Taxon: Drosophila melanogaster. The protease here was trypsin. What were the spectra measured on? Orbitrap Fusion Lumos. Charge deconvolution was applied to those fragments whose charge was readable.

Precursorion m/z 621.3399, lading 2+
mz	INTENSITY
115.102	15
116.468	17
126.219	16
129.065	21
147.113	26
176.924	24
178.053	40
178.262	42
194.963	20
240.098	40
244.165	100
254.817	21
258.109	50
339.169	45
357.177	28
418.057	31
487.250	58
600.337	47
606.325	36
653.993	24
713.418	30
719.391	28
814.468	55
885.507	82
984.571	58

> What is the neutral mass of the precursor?
1240.665 Da, i.e. (m/z − 1.00728) × 2.

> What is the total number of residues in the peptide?
Peptide length = 12 residues.

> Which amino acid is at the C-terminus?
K (lysine).

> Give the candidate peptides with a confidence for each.
EQVATLIGADPK (near certain, 99%)

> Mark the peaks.
* 147.113 = y1+
* 244.165 = y2+
* 487.250 = y5+
* 600.337 = y6+
* 713.418 = y7+
* 814.468 = y8+
* 885.507 = y9+
* 984.571 = y10+
* 258.109 = b2+
* 357.177 = b3+
* 240.098 = b2-H2O+
* 339.169 = b3-H2O+
* 129.065 = internal GA